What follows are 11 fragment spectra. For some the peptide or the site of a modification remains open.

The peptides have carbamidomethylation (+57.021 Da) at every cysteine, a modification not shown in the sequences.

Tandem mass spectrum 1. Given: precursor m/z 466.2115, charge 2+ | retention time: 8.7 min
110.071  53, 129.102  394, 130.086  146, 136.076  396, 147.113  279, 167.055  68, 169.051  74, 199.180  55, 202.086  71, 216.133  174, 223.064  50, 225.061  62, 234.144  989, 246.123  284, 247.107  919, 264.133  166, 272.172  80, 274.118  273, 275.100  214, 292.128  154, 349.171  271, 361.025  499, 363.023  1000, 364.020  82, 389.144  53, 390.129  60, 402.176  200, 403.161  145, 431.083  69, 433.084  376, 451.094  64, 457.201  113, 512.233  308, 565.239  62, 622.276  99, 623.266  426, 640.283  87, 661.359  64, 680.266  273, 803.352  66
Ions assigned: 234.144 y2, 623.266 y5-NH3, 136.076 imm. Y, 129.102 y1-H2O, 512.233 y4, 147.113 y1, 274.118 b2-H2O, 680.266 b5-H2O, 349.171 y3, 275.100 b2-NH3, 402.176 y6^2, 216.133 y2-H2O, 264.133 a2, 292.128 b2, 130.086 y1-NH3, 403.161 b3-NH3, 457.201 parent-H2O^2, 622.276 y5-H2O, 803.352 y6, 565.239 b4-H2O
Proposed peptide: QYQYDSK - very high
Modifications: none
Explained intensity: 56%
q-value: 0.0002
Precursor neutral mass: 930.408 Da

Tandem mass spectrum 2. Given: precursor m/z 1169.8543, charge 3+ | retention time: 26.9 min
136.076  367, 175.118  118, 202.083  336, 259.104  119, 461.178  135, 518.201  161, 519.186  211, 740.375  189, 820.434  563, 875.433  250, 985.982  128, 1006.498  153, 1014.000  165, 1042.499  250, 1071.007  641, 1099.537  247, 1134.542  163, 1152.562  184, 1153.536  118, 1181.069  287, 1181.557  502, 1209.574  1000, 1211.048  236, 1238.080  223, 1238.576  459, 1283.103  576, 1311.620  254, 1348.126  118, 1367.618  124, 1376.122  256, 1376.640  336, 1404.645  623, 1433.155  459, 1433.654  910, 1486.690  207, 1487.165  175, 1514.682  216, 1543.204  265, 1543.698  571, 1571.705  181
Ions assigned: no ion series assigned
Proposed peptide: unidentified
Precursor neutral mass: 3506.541 Da

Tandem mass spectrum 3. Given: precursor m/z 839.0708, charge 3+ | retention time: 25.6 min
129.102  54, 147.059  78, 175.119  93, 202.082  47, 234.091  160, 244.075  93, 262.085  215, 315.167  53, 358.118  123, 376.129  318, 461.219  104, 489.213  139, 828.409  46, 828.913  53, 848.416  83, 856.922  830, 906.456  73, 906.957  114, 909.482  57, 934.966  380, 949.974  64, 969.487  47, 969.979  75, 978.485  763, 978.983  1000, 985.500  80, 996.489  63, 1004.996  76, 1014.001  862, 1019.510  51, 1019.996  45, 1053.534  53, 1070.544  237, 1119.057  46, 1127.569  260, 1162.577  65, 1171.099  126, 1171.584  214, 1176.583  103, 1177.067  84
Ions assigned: no ion series assigned
Proposed peptide: no confident match
Precursor neutral mass: 2514.191 Da

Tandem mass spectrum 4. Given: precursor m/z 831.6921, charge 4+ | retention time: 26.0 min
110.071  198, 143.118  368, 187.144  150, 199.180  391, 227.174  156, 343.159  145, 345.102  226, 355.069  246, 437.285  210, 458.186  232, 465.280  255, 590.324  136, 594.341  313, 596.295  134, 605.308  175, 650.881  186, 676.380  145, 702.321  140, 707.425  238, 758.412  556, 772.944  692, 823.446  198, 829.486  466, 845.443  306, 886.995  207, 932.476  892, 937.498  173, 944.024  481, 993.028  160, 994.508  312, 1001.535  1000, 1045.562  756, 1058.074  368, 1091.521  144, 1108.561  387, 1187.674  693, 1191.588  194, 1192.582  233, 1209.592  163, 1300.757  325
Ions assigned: no ion series assigned
Proposed peptide: unknown
Precursor neutral mass: 3322.739 Da

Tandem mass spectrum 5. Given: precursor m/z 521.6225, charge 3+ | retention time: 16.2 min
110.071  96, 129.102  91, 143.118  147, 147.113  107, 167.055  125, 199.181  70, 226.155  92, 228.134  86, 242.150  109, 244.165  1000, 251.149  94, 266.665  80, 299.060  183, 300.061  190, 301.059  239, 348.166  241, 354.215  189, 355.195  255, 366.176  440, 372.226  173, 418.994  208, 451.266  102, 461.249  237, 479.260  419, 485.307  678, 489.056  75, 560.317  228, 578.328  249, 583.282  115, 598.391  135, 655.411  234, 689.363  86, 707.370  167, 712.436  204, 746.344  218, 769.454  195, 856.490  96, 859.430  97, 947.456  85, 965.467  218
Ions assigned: no ion series assigned
Proposed peptide: unidentified
Precursor neutral mass: 1561.846 Da

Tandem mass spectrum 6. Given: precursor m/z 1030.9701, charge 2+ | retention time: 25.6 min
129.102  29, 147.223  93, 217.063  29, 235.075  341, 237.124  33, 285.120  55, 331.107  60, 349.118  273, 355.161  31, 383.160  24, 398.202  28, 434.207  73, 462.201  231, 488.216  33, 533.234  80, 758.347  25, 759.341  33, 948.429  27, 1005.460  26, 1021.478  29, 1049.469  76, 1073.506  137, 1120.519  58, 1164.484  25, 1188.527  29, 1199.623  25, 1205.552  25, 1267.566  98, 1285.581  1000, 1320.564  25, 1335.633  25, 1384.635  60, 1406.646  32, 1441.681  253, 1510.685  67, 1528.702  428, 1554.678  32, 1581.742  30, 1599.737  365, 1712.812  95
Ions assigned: no ion series assigned
Proposed peptide: unassigned
Precursor neutral mass: 2059.926 Da

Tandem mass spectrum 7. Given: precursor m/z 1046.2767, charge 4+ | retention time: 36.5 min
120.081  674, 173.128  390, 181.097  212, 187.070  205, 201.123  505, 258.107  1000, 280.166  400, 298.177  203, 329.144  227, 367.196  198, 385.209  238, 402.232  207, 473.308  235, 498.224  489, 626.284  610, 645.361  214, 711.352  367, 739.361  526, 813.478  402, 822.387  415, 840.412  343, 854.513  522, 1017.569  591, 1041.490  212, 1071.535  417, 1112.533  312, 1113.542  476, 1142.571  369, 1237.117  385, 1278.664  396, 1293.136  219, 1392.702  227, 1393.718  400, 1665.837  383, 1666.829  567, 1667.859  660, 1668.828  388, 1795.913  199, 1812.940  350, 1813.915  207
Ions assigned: no ion series assigned
Proposed peptide: no peptide assigned
Precursor neutral mass: 4181.078 Da

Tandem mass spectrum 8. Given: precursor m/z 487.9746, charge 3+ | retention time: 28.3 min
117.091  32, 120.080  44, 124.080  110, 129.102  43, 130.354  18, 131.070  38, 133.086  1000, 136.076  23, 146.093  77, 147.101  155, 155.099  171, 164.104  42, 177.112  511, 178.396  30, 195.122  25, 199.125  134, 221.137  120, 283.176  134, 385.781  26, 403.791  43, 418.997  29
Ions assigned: no ion series assigned
Proposed peptide: unidentified
Precursor neutral mass: 1460.902 Da

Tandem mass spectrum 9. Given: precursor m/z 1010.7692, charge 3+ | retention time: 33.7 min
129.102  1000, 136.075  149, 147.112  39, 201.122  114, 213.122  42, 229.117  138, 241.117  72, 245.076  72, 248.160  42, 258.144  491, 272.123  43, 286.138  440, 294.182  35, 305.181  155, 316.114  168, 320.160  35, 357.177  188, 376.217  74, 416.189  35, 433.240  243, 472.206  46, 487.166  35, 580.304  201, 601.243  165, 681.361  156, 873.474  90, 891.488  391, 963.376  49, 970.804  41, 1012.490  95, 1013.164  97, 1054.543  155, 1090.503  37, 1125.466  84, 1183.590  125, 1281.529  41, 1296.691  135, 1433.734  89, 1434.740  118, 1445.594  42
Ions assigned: no ion series assigned
Proposed peptide: no reliable match
Precursor neutral mass: 3029.286 Da

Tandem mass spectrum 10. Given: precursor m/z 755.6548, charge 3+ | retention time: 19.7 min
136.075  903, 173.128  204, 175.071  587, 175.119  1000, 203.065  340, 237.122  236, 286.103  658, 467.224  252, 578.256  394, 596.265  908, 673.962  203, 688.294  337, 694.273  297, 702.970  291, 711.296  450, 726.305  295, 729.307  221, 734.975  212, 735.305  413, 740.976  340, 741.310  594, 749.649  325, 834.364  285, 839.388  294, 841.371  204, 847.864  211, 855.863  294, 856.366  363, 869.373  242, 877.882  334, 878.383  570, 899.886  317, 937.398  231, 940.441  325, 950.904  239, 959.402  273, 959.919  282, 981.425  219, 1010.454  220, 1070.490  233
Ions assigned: no ion series assigned
Proposed peptide: unassigned
Precursor neutral mass: 2263.943 Da

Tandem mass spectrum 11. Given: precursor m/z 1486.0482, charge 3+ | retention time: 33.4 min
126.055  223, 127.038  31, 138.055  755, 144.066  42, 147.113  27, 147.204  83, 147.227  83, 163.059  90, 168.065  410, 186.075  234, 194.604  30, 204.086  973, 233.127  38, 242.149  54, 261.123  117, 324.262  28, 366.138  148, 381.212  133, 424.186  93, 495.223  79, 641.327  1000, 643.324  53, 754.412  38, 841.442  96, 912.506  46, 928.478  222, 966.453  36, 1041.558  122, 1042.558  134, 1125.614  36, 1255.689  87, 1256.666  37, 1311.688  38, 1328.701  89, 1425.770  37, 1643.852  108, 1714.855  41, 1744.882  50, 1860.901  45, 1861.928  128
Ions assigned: no ion series assigned
Proposed peptide: unknown
Precursor neutral mass: 4455.123 Da

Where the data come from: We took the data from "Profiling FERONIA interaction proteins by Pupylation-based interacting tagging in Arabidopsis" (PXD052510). The sample comes from Arabidopsis thaliana. The study profiles proteins interacting with the receptor kinase FERONIA in Arabidopsis using pupylation-based proximity tagging (PUP-IT) with FLAG-PupE enrichment. Protoplasts transiently expressing FER-PafA (or PafA alone) and seedlings or flowers of an estradiol-inducible PUP-IT FER transgenic line (estradiol versus DMSO) were analysed in triplicate. Anti-FLAG immunoprecipitation of pupylated proteins, SDS-PAGE, in-gel trypsin digestion, C18 tip cleanup; Easy-nLC 1200 C18 42-min gradient, Orbitrap Fusion Lumos DDA, label-free quantification in Proteome Discoverer 2.2. Sample conditions: strain: Col-0; extract: anti-FLAG immunoprecipitation of pupylated proteins. The proteins had been digested by trypsin. Spectra were recorded on Orbitrap Fusion Lumos using HCD fragmentation.